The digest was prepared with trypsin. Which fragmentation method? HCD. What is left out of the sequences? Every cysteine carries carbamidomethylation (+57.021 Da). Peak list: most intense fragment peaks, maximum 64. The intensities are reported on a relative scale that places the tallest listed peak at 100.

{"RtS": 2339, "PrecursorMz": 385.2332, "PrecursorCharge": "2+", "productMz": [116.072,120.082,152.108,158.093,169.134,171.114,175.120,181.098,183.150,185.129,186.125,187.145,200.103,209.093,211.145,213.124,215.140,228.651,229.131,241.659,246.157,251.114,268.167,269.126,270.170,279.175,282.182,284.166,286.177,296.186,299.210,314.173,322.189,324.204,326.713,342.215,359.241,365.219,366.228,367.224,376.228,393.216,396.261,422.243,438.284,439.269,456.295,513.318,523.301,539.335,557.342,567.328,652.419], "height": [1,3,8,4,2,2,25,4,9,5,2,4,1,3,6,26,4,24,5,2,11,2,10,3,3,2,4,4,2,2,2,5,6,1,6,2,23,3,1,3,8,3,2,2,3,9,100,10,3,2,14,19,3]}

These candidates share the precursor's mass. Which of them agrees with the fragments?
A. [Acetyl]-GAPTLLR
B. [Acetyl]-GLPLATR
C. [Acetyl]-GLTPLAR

The answer is [Acetyl]-GLTPLAR, option C.

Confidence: confident
Identified fragments: 158.093 y1-NH3, 175.120 y1, 183.150 PL-CO internal, 185.129 a2, 187.145 LT-CO internal, 211.145 PL internal, 213.124 b2, 215.140 LT internal, 228.651 y4^2, 229.131 y2-NH3, 246.157 y2, 270.170 y5-H2O^2, 279.175 y5^2, 282.182 PLA internal, 286.177 a3, 314.173 b3, 326.713 y6-H2O^2, 342.215 y3-NH3, 359.241 y3, 376.228 precursor-H2O^2, 393.216 b4-H2O, 438.284 y4-H2O, 439.269 y4-NH3, 456.295 y4, 539.335 y5-H2O, 557.342 y5, 652.419 y6-H2O